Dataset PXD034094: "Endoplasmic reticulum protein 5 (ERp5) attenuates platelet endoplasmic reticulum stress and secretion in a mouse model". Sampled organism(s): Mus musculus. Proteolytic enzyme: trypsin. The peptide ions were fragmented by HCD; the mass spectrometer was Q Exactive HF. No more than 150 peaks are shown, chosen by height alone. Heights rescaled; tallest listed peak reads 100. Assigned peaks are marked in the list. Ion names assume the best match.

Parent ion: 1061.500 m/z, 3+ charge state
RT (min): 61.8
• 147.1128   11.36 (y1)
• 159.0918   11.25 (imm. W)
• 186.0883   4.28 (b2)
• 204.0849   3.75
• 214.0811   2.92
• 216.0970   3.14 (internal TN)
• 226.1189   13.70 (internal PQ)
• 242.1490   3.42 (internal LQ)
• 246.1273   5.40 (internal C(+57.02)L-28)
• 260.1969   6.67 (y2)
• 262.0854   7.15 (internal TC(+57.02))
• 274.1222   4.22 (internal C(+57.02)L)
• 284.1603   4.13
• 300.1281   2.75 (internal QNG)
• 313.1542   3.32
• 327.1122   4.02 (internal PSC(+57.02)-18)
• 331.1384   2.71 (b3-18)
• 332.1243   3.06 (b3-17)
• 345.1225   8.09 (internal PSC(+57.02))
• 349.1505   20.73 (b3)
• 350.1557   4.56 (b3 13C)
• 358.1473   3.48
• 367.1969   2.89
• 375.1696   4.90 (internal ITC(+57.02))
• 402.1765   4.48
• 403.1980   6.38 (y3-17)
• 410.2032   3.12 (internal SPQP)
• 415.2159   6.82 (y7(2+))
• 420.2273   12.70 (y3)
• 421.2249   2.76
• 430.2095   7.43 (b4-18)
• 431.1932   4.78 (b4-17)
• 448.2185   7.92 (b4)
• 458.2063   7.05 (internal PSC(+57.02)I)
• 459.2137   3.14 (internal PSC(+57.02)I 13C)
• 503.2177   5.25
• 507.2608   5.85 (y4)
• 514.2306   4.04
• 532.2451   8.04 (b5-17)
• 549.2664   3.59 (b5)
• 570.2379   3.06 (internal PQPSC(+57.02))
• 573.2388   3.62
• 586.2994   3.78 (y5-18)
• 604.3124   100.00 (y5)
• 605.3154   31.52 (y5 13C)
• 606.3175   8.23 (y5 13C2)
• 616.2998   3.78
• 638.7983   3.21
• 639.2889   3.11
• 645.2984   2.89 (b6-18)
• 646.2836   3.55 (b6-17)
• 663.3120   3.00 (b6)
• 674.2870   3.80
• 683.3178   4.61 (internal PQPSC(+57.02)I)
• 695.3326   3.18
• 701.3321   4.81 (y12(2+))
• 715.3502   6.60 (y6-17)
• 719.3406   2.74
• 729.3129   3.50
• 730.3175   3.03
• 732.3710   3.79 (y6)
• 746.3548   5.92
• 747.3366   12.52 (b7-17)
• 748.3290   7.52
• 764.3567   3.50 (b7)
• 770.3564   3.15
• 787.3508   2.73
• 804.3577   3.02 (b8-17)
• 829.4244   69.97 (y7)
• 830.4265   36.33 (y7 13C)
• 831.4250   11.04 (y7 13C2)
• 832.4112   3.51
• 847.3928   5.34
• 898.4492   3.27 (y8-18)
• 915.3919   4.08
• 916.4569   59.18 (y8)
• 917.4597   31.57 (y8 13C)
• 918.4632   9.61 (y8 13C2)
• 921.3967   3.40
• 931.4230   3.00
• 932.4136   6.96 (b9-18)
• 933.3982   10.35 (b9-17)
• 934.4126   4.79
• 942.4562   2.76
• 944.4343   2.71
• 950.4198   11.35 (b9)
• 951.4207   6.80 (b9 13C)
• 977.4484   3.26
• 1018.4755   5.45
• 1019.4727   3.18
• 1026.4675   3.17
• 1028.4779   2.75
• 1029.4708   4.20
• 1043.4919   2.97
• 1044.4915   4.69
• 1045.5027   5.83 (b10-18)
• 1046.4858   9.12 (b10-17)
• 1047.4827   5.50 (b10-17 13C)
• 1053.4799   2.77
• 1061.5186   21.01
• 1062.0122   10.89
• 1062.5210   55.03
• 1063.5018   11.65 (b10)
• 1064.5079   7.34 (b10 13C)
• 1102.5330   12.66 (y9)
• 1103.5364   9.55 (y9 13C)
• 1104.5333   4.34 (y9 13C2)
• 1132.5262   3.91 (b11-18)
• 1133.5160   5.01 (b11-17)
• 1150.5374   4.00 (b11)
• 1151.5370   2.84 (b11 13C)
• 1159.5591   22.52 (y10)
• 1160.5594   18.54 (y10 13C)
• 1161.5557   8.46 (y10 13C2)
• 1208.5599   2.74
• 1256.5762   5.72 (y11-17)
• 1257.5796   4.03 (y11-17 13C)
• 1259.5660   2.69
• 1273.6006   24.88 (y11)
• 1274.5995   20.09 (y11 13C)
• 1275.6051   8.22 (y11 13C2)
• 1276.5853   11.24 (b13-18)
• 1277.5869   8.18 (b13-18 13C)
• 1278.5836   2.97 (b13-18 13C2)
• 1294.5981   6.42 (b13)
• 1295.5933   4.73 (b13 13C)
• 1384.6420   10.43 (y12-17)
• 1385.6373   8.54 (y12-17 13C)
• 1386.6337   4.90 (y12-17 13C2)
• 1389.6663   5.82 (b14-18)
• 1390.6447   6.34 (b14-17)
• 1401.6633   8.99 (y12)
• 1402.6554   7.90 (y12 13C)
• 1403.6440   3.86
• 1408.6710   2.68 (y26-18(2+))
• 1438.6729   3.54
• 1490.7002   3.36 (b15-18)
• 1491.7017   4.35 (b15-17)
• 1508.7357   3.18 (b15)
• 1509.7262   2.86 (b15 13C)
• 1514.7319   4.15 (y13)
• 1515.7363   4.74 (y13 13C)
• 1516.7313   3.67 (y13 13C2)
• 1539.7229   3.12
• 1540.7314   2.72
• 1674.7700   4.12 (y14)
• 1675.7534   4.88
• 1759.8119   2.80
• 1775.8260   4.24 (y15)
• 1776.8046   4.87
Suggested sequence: QGYVTNTGEISGSITC(+57.02)LQNGWSPQPSC(+57.02)IK
Match confidence: firm
Elemental formula: C135H212N38O47S2
Calculated monoisotopic mass: 3181.4808 Da
Matched intensity: 78%
Bond coverage: 25 of 28
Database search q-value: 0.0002
Precursor neutral mass: 3181.478 Da
Stretches of unproven order: Q1-G2, G8-E9, G12-S13